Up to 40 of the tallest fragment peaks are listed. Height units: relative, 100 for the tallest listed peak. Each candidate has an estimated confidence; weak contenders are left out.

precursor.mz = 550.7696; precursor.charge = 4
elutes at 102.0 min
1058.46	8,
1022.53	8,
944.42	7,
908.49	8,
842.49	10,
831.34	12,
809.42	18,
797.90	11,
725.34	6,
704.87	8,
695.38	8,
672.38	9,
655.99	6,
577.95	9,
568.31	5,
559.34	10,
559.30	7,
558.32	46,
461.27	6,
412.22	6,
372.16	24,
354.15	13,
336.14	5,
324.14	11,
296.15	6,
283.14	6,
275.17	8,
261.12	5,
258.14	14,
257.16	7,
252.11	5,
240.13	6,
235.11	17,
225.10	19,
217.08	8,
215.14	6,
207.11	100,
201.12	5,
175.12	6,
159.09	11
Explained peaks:
  159.09 imm. W
  207.11 a2
  217.08 internal TD
  225.10 internal SH
  235.11 b2
  252.11 internal NH
  257.16 y2-H2O
  258.14 y2-NH3
  275.17 y2
  296.15 internal HW-CO
  324.14 internal HW
  354.15 internal FSH-H2O
  372.16 internal FSH
  412.22 internal PSVQ
  461.27 y4
  558.32 y5
  568.31 y10²⁺
  577.95 y15³⁺
  655.99 y17³⁺
  695.38 y6
  704.87 y13²⁺
  797.90 y14²⁺
  809.42 y7
  908.49 y8
  1022.53 y9
Candidates:
- AYFSHWGTDLNVNHPSVQK 99%
Formula: C100H142N28O29
Cleavages seen: 12 of 18
Source protein: Hemoglobin subunit alpha-B-like (LOC115576217, A0A671UGD7)
Location: 42-60
Neutral mass: 2199.049 Da

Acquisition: Derived from Sparus aurata. Experimental condition: material: skin mucus; treatment: repeated net-handling. Proteins were digested with trypsin. Spectra were acquired on Q Exactive.